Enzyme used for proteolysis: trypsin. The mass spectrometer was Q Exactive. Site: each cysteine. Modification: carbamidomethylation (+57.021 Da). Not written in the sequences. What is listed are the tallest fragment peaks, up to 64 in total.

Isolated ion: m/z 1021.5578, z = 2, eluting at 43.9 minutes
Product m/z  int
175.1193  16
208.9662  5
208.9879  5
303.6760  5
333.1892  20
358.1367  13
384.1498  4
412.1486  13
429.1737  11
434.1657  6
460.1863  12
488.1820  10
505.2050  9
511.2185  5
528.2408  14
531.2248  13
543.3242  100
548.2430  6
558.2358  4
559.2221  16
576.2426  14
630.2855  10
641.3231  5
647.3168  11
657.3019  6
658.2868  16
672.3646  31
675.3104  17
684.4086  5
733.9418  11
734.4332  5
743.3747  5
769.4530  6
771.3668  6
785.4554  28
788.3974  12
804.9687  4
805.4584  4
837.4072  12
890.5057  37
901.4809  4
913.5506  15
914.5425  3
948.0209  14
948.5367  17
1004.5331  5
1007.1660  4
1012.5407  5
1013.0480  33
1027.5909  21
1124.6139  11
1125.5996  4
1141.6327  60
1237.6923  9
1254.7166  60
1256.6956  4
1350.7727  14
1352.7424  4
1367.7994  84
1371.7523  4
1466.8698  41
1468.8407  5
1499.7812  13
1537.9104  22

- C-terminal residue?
  Arginine (R).

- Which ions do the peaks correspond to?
  y(1) at 175.1193 | y(3) at 333.1892 | y(5) at 543.3242 | y(6) at 672.3646 | y(7) at 785.4554 | y(8) at 913.5506 | y(9) at 1027.5909 | y(10) at 1141.6327 | y(11) at 1254.7166 | y(12) at 1367.7994 | y(12)^2 at 684.4086 | y(13) at 1466.8698 | y(13)^2 at 733.9418 | y(14) at 1537.9104 | y(14)^2 at 769.4530 | y(15)^2 at 804.9687 | y(17)^2 at 890.5057 | y(18)^2 at 948.0209 | b(4) at 434.1657 | b(5) at 505.2050 | b(6) at 576.2426 | b(7) at 675.3104 | b(8) at 788.3974 | b(9) at 901.4809 | b(14) at 1499.7812 | y(10)-NH3 at 1124.6139 | y(11)-NH3 at 1237.6923 | y(12)-NH3 at 1350.7727 | b(5)-NH3 at 488.1820 | b(6)-H2O at 558.2358 | b(6)-NH3 at 559.2221 | b(7)-H2O at 657.3019 | b(7)-NH3 at 658.2868 | b(8)-NH3 at 771.3668 | b(13)-H2O at 1352.7424 | a(6) at 548.2430 | a(7) at 647.3168 | parent-H2O^2 at 1012.5407 | parent-NH3^2 at 1013.0480 | int DGNA at 358.1367

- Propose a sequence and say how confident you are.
  FDGNAAVLLNNKLEPIGTR (very high)